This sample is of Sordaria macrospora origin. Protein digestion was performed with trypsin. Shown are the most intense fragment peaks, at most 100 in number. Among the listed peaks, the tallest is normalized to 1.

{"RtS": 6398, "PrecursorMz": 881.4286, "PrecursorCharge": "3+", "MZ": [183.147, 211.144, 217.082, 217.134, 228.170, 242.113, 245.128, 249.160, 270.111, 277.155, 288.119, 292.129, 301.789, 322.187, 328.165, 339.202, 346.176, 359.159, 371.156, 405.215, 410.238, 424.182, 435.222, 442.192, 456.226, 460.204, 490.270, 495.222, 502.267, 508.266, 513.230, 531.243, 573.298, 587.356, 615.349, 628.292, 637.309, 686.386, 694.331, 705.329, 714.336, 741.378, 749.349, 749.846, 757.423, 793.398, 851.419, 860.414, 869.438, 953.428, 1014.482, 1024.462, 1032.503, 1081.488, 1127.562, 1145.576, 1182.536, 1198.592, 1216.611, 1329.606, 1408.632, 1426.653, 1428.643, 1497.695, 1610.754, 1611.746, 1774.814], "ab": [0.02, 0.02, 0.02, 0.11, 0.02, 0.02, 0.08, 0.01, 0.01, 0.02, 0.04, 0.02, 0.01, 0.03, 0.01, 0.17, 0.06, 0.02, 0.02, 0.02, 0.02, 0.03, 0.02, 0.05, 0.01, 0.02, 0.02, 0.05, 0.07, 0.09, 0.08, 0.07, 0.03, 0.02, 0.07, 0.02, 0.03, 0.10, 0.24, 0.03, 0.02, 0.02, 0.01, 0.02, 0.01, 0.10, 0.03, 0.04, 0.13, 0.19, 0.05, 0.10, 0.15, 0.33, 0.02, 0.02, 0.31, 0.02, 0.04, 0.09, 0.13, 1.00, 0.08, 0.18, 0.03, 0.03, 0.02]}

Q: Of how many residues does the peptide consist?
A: Number of residues: 24.

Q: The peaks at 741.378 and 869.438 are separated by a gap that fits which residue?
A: A gap of 128.060 fits glutamine (Q), residue mass 128.059.

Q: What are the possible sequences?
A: TASEAAPLQYLAPFTGAC(cam)VGEWFR (almost certain)

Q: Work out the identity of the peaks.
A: 322.187 [y2]; 508.266 [y3]; 637.309 [y4]; 694.331 [y5]; 793.398 [y6]; 953.428 [y7]; 1024.462 [y8]; 1081.488 [y9]; 1182.536 [y10]; 1329.606 [y11]; 1426.653 [y12]; 1497.695 [y13]; 749.349 [y13++]; 1127.562 [y20++]; 460.204 [b5]; 531.243 [b6]; 628.292 [b7]; 741.378 [b8]; 869.438 [b9]; 1032.503 [b10]; 1145.576 [b11]; 1216.611 [b12]; 1408.632 [y12-H2O]; 242.113 [b3-H2O]; 371.156 [b4-H2O]; 442.192 [b5-H2O]; 513.230 [b6-H2O]; 851.419 [b9-H2O]; 1014.482 [b10-H2O]; 211.144 [int(PL)]; 217.082 [int(SE)]; 217.134 [int(PF-CO)]; 245.128 [int(PF)]; 249.160 [int(YL-CO)]; 270.111 [int(ASE-H2O)]; 277.155 [int(YL)]; 288.119 [int(ASE)]; 292.129 [int(QY)]; 328.165 [int(PFT-H2O)]; 339.202 [int(PLQ)]; 346.176 [int(PFT)]; 359.159 [int(ASEA)]; 405.215 [int(LQY)]; 410.238 [int(APLQ)]; 502.267 [int(PLQY)]; 615.349 [int(PLQYL)]; 686.386 [int(PLQYLA)]

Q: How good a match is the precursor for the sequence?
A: Expected m/z 881.4284; deviation +0.2 ppm.

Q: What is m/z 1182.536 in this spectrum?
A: The ion y10 accounts for m/z 1182.536: the last 10 residues (TGACVGEWFR), charge 1+.